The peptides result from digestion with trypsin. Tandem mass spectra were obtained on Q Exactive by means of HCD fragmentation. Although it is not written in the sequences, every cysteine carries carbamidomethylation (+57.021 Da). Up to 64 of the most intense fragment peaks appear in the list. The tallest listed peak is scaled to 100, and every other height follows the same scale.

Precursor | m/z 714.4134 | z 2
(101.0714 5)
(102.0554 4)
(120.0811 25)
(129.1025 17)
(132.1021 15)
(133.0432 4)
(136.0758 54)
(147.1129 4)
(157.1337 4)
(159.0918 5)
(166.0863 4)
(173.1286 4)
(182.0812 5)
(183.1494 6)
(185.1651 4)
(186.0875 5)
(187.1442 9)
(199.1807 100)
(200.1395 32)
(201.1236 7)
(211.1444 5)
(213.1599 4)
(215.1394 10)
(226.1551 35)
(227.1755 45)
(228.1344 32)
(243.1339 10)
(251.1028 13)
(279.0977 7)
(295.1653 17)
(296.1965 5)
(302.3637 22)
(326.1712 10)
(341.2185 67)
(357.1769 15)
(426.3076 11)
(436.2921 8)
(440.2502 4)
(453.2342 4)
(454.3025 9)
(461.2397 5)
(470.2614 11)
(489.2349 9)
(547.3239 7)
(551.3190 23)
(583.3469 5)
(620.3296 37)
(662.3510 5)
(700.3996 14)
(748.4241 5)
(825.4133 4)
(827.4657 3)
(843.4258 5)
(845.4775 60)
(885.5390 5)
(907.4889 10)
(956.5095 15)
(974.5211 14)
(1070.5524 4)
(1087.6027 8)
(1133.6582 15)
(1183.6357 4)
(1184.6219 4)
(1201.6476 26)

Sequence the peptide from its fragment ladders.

Precursor: m/z 714.4134; charge: 2+; neutral mass: 1426.812 Da.

For the y series, read from the C-terminus and start from water plus a proton (19.018):
y1 132.1021: +113.0843 = L/I
y2 295.1653: +163.0632 = Y
y ion 620.3296: +325.1643 = an open gap
y ion 748.4241: +128.0945 = K
y ion 845.4775: +97.0534 = P
y ion 974.5211: +129.0436 = E
y ion 1087.6027: +113.0816 = L/I
y ion 1201.6476: +114.0449 = N
From the last y ion to the intact peptide (MH+): 226.17 = perhaps L/I + L/I

From the N-terminus, the b series, with one proton (1.007) as its origin:
b2 227.1755: +226.1682 = perhaps L/I + L/I
b3 341.2185: +114.0430 = N
b4 454.3025: +113.0840 = L/I
b5 583.3469: +129.0444 = E
b ion 1133.6582: +550.3113 = an open gap
Subtract the last b ion from the whole peptide (MH+, less water): 276.15 = possibly L/I + Y

That gives <gap 226.1682>NLEPK<gap 325.1643>YL; these steps do not settle the rest. Each L may be isoleucine.

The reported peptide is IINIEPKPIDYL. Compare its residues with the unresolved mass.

The gap of 226.1682 is II, calculated 226.168.
The gap of 325.1643 is PID, calculated 325.164.
The peptide's calculated mass is 1426.807 Da.

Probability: 0.99
Assignments: 199.1807 -> a2, 341.2185 -> b3, 845.4775 -> y7, 136.0758 -> imm(Y), 227.1755 -> b2, 620.3296 -> y5, 226.1551 -> int(PK), 228.1344 -> int(IN), 200.1395 -> int(IN-CO), 1201.6476 -> y10, 551.3190 -> int(PKPID), 295.1653 -> y2, 956.5095 -> y8-H2O, 1133.6582 -> b10, 132.1021 -> y1, 357.1769 -> int(NIE), 974.5211 -> y8, 251.1028 -> int(DY-CO), 470.2614 -> int(INIE), 426.3076 -> a4, 215.1394 -> int(IE-CO), 326.1712 -> int(PID), 243.1339 -> int(IE), 454.3025 -> b4, 489.2349 -> int(PIDY), 1087.6027 -> y9, 436.2921 -> b4-H2O, 279.0977 -> int(DY), 183.1494 -> int(PI-CO), 211.1444 -> int(PI), 583.3469 -> b5, 748.4241 -> y6, 1184.6219 -> y10-NH3, 1183.6357 -> y10-H2O, 102.0554 -> imm(E), 827.4657 -> y7-H2O